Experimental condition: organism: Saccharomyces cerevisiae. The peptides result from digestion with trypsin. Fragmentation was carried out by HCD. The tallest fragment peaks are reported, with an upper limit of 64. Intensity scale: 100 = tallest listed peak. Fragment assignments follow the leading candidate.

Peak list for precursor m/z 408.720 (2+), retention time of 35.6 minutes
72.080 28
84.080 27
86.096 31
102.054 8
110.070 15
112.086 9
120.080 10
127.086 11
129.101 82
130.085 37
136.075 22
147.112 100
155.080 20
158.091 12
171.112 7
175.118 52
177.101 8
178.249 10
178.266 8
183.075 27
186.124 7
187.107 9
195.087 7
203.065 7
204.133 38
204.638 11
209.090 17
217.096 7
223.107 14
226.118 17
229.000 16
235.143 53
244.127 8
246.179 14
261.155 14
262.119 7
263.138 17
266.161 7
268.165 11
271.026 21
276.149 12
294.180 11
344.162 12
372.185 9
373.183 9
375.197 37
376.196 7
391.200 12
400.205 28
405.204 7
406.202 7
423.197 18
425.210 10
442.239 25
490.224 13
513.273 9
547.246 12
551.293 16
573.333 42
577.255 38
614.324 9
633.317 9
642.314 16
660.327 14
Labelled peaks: immonium L/I 86.096, immonium E 102.054, immonium R-NH3 112.086, y1-NH3 158.091, y1 175.118, y3 375.197, precursor-NH3^2 400.205, b4-NH3 425.210, b4 442.239, y4 490.224, b5 513.273, y5 547.246, a6 614.324, b6 642.314, y6 660.327
Proposed sequence: RLGDAER
Probability: 99%
Competing matches: none in contention
Modified residues: none; Formula: C32H57N13O12; Monoisotopic mass: 815.4250 Da; Matched intensity: 24%; Bonds covered: 6 of 6; Residues whose order the peaks leave open: none